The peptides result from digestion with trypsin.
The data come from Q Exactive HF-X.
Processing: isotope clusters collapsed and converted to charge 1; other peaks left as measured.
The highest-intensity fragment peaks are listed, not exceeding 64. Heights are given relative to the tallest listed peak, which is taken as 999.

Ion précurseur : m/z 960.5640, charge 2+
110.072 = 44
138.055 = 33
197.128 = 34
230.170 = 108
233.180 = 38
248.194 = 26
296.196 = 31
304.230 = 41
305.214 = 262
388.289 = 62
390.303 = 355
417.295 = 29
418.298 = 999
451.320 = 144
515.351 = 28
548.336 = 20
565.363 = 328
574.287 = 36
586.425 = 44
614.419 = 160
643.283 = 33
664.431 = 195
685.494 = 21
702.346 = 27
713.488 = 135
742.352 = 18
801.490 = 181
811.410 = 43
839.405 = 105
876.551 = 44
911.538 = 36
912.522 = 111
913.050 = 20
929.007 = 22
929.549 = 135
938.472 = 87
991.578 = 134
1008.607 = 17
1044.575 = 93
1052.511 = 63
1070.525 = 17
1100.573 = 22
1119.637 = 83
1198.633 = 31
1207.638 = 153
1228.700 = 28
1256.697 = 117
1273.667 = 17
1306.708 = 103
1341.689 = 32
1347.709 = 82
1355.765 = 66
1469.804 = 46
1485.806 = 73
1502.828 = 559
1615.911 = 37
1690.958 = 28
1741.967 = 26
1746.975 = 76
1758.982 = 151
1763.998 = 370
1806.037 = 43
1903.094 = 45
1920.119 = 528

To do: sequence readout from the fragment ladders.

Neutral precursor mass: 1919.113 Da, from m/z 960.5640 at charge 2+.

Series: y; read from: C-terminus; start: water plus a proton (19.018):
y1 451.320: +432.302 = K(+304.21)
y2 565.363: +114.043 = N
y3 664.431: +99.068 = V
y4 801.490: +137.059 = H
y5 929.549: +128.059 = Q
y6 1044.575: +115.026 = D
y7 1207.638: +163.063 = Y
y8 1306.708: +99.070 = V
y10 1502.828: +196.120 = tentatively P + V, order unknown
MH+ exceeds the last y ion by 417.29, corresponding to L/I with the terminal +304.21

b series, read from the N-terminus, starting from a proton (1.007):
b1 418.298: +417.291 = L/I with the terminal +304.21
b2 515.351: +97.053 = P
b3 614.419: +99.068 = V
b4 713.488: +99.069 = V
b5 876.551: +163.063 = Y
b6 991.578: +115.027 = D
b7 1119.637: +128.059 = Q
b8 1256.697: +137.060 = H
b9 1355.765: +99.068 = V
b10 1469.804: +114.039 = N
MH+ less water exceeds the last b ion by 432.31, corresponding to K(+304.21)

Answer: the peptide is [TMTpro]-LPVVYDQHVNK[TMTpro], with calculated mass 1919.113 Da. The steps do not tell L from I, so the letters chosen there are not shown by the ladders.

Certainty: high, 99%
Fragment matches: {"418.298": "b1", "1502.828": "y10", "1920.119": "prec", "390.303": "a1", "565.363": "y2", "305.214": "cleaved tag", "664.431": "y3", "801.490": "y4", "614.419": "b3", "1207.638": "y7", "451.320": "y1", "713.488": "b4", "929.549": "y5", "991.578": "b6", "1256.697": "b8", "912.522": "y5-17", "1306.708": "y8", "1044.575": "y6", "1119.637": "b7", "1485.806": "y10-17", "1355.765": "b9", "1469.804": "b10", "110.072": "H immonium", "876.551": "b5", "586.425": "a3", "574.287": "int. PVVYD", "197.128": "int. PV", "296.196": "int. PVV", "1228.700": "a8", "515.351": "b2", "702.346": "int. PVVYDQ", "685.494": "a4", "548.336": "y2-17"}